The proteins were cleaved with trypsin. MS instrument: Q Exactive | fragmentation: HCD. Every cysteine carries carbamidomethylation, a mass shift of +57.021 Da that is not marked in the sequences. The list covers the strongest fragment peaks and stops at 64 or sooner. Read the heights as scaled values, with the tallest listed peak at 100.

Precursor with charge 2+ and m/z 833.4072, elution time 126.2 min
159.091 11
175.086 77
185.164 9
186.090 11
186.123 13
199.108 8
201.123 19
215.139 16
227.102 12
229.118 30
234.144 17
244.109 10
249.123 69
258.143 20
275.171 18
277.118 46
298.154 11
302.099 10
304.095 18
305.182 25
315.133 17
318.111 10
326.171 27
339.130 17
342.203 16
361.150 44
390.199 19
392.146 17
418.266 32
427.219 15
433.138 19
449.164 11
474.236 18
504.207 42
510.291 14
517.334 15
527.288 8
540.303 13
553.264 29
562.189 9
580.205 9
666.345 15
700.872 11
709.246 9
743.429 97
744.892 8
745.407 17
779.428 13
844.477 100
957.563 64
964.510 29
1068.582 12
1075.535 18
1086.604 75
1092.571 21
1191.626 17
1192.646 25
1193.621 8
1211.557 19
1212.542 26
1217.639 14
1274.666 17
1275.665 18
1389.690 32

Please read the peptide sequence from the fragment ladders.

The precursor sits at m/z 833.4072 with charge 2+, so the neutral mass is 1664.800 Da.

y ladder as read from the C-terminus, with water plus a proton (19.018) as the base:
y2 234.144: +215.126 = possibly K + S (order not shown)
y3 305.182: +71.038 = A
y4 418.266: +113.084 = L/I
y5 517.334: +99.068 = V
y7 743.429: +226.095 = possibly E + P (order not shown)
y8 844.477: +101.048 = T
y9 957.563: +113.086 = L/I
y10 1086.604: +129.041 = E
y11 1217.639: +131.035 = M
y12 1274.666: +57.027 = G
y13 1389.690: +115.024 = D
Mass difference, last y ion to MH+: 276.12 = possibly E + F (order not shown)

The b-ion series, read from the N-terminus, with a start of 1.007 (one proton):
b2 277.118: +276.111 = possibly E + F (order not shown)
b3 392.146: +115.028 = D
b4 449.164: +57.018 = G
b5 580.205: +131.041 = M
b6 709.246: +129.041 = E

Sequence with mass gaps: (276.111 Da)DGMELT(226.095 Da)VLA(215.126 Da). Any L could be I.

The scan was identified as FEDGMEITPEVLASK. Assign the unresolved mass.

FE accounts for the 276.111 gap (calc. 276.111).
PE accounts for the 226.095 gap (calc. 226.095).
SK accounts for the 215.126 gap (calc. 215.127).
Calculated mass 1664.797 Da; observed 1664.800 Da.

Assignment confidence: near certain, 99%
Ions assigned: 199.108: internal TP, 201.123: internal EV-CO, 215.139: internal IT, 227.102: internal PE, 229.118: internal EV, 234.144: y2, 249.123: a2, 277.118: b2, 302.099: internal EDG, 304.095: internal DGM, 305.182: y3, 318.111: internal GME, 326.171: internal PEV, 342.203: internal EVL, 392.146: b3, 418.266: y4, 427.219: internal TPEV, 433.138: internal EDGM, 449.164: b4, 510.291: internal PEVLA, 517.334: y5, 580.205: b5, 709.246: b6, 743.429: y7, 844.477: y8, 957.563: y9, 1068.582: y10-H2O, 1086.604: y10, 1217.639: y11, 1274.666: y12, 1275.665: y12 isotope, 1389.690: y13